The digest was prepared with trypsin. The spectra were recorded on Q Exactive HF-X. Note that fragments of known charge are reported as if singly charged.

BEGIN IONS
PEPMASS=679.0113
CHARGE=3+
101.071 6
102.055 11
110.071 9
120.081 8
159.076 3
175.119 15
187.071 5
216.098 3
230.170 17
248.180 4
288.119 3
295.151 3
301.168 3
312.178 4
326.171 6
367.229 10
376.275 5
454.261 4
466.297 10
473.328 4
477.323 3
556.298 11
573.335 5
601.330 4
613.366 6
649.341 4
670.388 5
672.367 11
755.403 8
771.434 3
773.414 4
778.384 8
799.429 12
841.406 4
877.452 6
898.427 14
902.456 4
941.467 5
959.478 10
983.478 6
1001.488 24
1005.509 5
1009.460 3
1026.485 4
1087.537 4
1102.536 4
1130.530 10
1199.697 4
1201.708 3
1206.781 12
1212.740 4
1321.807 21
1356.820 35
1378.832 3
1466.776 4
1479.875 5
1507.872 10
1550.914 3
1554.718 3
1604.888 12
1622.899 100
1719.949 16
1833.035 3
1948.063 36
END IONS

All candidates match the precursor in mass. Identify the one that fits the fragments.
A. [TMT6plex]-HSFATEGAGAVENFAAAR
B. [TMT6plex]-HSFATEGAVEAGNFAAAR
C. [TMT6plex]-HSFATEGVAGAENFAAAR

A
Matched ions (b and y): 14 for A, 11 for B and 11 for C.

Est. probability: 99%
Assigned peaks:
230.170: whole tag
175.119: y1
672.367: b4
102.055: E immonium
367.229: b1
959.478: b7
110.071: H immonium
755.403: b5-H2O
778.384: y7
120.081: F immonium
877.452: y8
573.335: a3
1005.509: y10
941.467: b7-H2O
601.330: b3
649.341: y6
773.414: b5
902.456: b6
454.261: b2
1087.537: b9
301.168: b3^2+
288.119: internal-TEG